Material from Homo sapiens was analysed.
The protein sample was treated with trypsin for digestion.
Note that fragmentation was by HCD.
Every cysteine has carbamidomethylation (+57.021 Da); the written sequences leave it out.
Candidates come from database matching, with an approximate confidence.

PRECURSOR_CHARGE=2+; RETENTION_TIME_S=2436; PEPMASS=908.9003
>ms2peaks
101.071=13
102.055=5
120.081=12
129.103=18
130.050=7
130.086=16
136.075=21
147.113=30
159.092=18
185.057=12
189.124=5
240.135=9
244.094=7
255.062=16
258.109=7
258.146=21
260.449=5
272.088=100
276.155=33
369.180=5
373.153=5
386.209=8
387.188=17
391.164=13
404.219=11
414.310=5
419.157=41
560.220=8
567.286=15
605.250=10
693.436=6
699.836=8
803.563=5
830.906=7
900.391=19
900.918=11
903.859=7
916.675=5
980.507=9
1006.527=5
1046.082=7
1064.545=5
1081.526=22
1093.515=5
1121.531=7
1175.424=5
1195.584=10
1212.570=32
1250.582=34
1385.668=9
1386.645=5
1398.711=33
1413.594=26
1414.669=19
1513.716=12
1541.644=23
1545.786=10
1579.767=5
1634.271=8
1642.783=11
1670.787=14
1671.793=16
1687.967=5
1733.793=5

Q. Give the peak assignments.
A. 272.088 [b2]; 419.157 [b3]; 276.155 [y2]; 1212.570 [y9]; 147.113 [y1]; 1413.594 [b10]; 1541.644 [b11]; 1081.526 [y8]; 136.075 [imm Y]; 258.146 [y2-H2O]; 900.391 [precursor-NH3++]; 129.103 [y1-H2O]; 159.092 [imm W]; 387.188 [y3-NH3]; 130.086 [y1-NH3]; 255.062 [b2-NH3]; 567.286 [y4]; 391.164 [a3]; 101.071 [imm Q]; 120.081 [imm F]; 404.219 [y3]; 386.209 [y3-H2O]; 699.836 [y10++]; 258.109 [int(QE)]; 244.094 [a2]; 130.050 [a1]; 102.055 [imm E]

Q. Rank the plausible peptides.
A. (ac)-DNFWMTRQEYQEK, firm, 99%

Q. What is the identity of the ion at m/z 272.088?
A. Identity of m/z 272.088: b2 - the first 2 residues (DN), charge 1+.

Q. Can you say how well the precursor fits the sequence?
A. The m/z should be 908.9016 in theory, so the error is -1.4 ppm.